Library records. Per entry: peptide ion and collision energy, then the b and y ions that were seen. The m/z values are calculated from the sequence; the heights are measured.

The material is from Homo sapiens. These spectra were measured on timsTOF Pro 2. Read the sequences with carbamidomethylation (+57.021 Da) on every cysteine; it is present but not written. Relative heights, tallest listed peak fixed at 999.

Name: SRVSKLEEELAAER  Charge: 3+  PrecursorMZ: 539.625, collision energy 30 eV
304.1616 310 y2
375.1987 155 y3
446.2358 999 y4
465.2562 760 b8(2+)
530.2695 774 y9(2+)
558.3358 605 b5
559.3198 605 y5
586.3195 703 b10(2+)
657.3566 492 b12(2+)

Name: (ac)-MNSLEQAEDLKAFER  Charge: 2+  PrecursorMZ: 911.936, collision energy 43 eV
304.1616 411 y2
375.1333 735 b3
451.2299 646 y3
488.2173 411 b4
522.2671 397 y4
617.2599 999 b5
650.3621 426 y5
745.3185 558 b6
763.4461 323 y6
816.3557 147 b7
878.4730 470 y7
1007.5156 793 y8
1060.4252 147 b9
1078.5527 411 y9
1206.6113 323 y10
1335.6539 147 y11
1372.6414 176 b12
1448.7380 617 y12
1648.7523 353 b14
1649.8130 176 y14

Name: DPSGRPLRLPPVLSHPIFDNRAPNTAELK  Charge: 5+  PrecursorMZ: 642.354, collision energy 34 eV
260.1969 404 y2
386.7136 585 y7(2+)
496.7854 272 b9(2+)
557.3042 242 y10(2+)
561.3243 454 y5
643.3724 303 b12(2+)
688.3519 999 y12(2+)
743.4304 706 b14(2+)
772.4199 101 y7
811.9599 383 b15(2+)

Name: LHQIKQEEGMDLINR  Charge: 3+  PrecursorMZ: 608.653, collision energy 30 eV
379.2088 212 b3
402.2459 999 y3
439.2481 272 b7(2+)
492.2929 747 b4
515.3300 555 y4
630.3569 474 y5
655.3139 121 b11(2+)
761.3975 212 y6
818.4189 232 y7
1204.5626 101 y10

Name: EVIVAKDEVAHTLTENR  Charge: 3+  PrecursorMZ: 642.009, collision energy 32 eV
229.1183 571 b2
289.1619 401 y2
342.2024 268 b3
418.2045 196 y3
435.7250 357 y7(2+)
512.3079 107 b5
519.2521 490 y4
585.2991 89 y10(2+)
596.3220 205 b11(2+)
632.3362 384 y5
642.8126 366 y11(2+)
706.8600 259 y12(2+)
733.3839 910 y6
742.3786 223 y13(2+)
791.9128 999 y14(2+)
848.4548 89 y15(2+)
870.4428 437 y7
941.4799 285 y8
1040.5483 410 y9
1054.5779 705 b10
1169.5909 107 y10
1284.6179 98 y11
1483.7500 98 y13